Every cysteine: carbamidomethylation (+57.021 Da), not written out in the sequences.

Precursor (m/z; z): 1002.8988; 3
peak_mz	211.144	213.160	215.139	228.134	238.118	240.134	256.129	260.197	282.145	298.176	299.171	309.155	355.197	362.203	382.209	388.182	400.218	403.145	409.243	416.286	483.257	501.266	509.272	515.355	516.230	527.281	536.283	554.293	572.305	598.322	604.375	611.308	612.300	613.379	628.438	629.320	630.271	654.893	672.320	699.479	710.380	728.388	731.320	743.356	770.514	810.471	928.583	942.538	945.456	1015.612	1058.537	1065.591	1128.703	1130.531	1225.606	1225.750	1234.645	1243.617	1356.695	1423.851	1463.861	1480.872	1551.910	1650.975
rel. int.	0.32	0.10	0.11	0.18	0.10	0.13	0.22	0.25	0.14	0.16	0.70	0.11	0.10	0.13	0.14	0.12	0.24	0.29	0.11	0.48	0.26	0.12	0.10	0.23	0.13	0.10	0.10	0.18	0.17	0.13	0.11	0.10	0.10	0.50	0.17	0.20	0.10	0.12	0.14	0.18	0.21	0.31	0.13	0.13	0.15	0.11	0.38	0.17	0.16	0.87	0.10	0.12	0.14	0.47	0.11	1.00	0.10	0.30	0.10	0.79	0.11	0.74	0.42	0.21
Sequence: NALTTAGVTDADIIVAGPTPISGTAALVGVLK
Assignment confidence: 99%
PTMs: none
Elemental formula: C133H228N34O44
Mass error: +3.2 ppm
Matched intensity: 84%
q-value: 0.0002
Species: Roseburia intestinalis
Peak annotations:
211.144  int. PI
213.160  int. IV
215.139  int. LT
228.134  int. AGV
238.118  int. GPT-18
256.129  int. GPT
260.197  y2
282.145  b3-17
298.176  int. PIS
299.171  b3
355.197  int. PISG
382.209  b4-18
400.218  b4
403.145  int. TDAD
409.243  int. PTPI
416.286  y4
483.257  b5-18
501.266  b5
515.355  y5
527.281  int. PISGTA
554.293  b6-18
572.305  b6
604.375  y13-18^2
611.308  b7-18
612.300  b7-17
613.379  y13^2
628.438  y6
629.320  b7
654.893  y14-18^2
699.479  y7
710.380  b8-18
728.388  b8
770.514  y8
928.583  y10
1015.612  y11
1128.703  y12
1130.531  b12
1225.606  b13-18
1225.750  y13
1243.617  b13
1356.695  b14
1423.851  y15
1480.872  y16
1551.910  y17
1650.975  y18

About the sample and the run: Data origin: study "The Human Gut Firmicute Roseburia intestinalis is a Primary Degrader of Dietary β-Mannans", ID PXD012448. The biological material was derived from Roseburia intestinalis L1-82. The digestion used trypsin. Data were collected with HCD fragmentation on Q Exactive.